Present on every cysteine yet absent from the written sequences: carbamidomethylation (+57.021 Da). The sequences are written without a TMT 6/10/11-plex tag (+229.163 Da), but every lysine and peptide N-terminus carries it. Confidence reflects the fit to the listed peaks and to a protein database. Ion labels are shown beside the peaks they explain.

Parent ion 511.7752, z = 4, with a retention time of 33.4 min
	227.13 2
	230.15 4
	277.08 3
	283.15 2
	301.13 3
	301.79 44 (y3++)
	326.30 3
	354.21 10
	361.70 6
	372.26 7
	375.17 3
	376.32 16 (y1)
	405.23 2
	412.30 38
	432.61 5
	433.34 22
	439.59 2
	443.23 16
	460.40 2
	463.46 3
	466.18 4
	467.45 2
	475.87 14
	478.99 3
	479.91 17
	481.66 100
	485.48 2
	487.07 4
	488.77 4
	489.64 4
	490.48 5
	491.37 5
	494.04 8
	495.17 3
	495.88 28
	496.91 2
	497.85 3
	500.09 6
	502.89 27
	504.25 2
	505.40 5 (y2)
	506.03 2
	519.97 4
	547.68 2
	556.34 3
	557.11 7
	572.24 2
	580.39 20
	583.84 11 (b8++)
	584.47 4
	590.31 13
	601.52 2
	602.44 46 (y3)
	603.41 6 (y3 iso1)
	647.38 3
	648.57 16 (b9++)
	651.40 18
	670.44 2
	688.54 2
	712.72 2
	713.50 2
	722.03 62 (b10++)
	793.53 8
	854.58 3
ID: DHQTITIQEM(+15.99)PEK
Reliability: confident, 99%
PTMs: oxidation on M10; Calculated monoisotopic mass: 2043.0712 Da; Error: +0.2 ppm; Explained intensity: 30%; Backbone bonds with an ion: 5 of 12; Protein: DNA replication licensing factor MCM3 (MCM3, P25205); Protein's organism: Homo sapiens; Measured neutral mass: 2043.072 Da

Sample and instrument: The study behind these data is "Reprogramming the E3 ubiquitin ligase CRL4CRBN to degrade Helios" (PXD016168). The analysed material came from Homo sapiens. Sample conditions: run type: fraction series; strain: Jurkat; material: cells; health: T-cell acute lymphoblastic leukemia cell line; time: 4 hours; tmt channels: vehicle (DMSO) x3, ALV1 1 µM, ALV2 1 µM; fraction: 17. Digestion protease: trypsin. The instrument in this experiment was Orbitrap Fusion Lumos; ions were fragmented by CID. Expect fragment mass errors of up to 0.5 m/z.